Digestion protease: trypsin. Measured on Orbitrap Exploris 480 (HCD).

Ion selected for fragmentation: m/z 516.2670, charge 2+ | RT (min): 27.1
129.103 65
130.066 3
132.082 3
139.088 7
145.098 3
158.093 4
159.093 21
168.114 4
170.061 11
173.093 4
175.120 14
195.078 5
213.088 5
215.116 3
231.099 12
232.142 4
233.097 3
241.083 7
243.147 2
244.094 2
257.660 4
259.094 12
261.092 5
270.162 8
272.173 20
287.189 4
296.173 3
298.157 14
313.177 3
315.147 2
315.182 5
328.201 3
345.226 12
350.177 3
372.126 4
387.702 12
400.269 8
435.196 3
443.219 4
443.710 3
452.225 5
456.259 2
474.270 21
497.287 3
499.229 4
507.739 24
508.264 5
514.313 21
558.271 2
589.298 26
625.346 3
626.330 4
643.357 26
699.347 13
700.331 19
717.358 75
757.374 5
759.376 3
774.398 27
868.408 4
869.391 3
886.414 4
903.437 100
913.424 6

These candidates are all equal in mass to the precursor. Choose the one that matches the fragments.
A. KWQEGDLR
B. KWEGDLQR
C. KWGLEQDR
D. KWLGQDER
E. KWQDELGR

Pick E, KWQDELGR.

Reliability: secure
Assignments:
mz,ion
158.09,y1-NH3
159.09,imm(W)
175.12,y1
215.12,y2-NH3
232.14,y2
244.09,int. QD
287.19,a2
298.16,b2-NH3
315.15,int. WQ
315.18,b2
328.20,y3-NH3
345.23,y3
350.18,y6-H2O 2+
443.22,y7-H2O 2+
443.71,y7-NH3 2+
452.23,y7 2+
456.26,y4-H2O
474.27,y4
558.27,b4
589.30,y5
699.35,y6-H2O
700.33,y6-NH3
717.36,y6
886.41,y7-NH3
903.44,y7